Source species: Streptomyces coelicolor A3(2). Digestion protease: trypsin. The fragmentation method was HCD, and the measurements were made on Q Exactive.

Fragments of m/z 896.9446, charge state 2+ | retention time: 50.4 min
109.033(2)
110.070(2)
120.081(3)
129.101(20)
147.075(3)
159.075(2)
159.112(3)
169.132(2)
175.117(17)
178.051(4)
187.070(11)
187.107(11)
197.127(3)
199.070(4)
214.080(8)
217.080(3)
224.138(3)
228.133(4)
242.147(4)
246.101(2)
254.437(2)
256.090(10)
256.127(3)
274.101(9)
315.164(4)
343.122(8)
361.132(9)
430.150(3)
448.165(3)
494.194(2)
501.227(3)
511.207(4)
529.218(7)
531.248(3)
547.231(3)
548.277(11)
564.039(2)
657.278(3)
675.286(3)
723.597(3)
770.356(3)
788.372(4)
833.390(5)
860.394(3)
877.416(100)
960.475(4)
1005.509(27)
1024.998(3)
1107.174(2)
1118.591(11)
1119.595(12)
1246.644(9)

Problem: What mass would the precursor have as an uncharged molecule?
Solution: 1791.875 Da = 2 × (m/z − 1.00728).

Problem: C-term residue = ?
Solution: Arginine, symbol R.

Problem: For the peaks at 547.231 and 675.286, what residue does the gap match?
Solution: A residue mass of 128.059, that of glutamine (Q), matches the observed gap of 128.055.

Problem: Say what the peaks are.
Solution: 120.08 = imm(F); 147.08 = a2; 159.08 = internal GE-CO; 159.11 = internal SV-CO; 175.12 = y1; 187.07 = internal GE; 187.11 = internal SV; 199.07 = internal ES-H2O; 214.08 = b3-H2O; 217.08 = internal ES; 228.13 = internal VQ; 242.15 = internal QL; 256.09 = internal SGE-H2O; 274.10 = internal SGE; 315.16 = internal SVQ; 343.12 = b4-H2O; 361.13 = b4; 430.15 = b5-H2O; 448.17 = b5; 529.22 = b6-H2O; 531.25 = y4-NH3; 547.23 = b6; 548.28 = y4; 657.28 = b7-H2O; 675.29 = b7; 770.36 = b8-H2O; 788.37 = b8; 860.39 = y7-NH3; 877.42 = y7; 1005.51 = y8; 1118.59 = y9; 1119.60 = y9 13C; 1246.64 = y10

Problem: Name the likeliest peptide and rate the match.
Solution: SSGESVQLKPMTPFER
P(correct): 99%

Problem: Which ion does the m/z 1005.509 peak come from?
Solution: The peak at m/z 1005.509 is y8: the last 8 residues (KPMTPFER), charge 1+.

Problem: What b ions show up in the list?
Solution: b4, b5, b6, b7 and b8.

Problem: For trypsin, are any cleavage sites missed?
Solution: None present.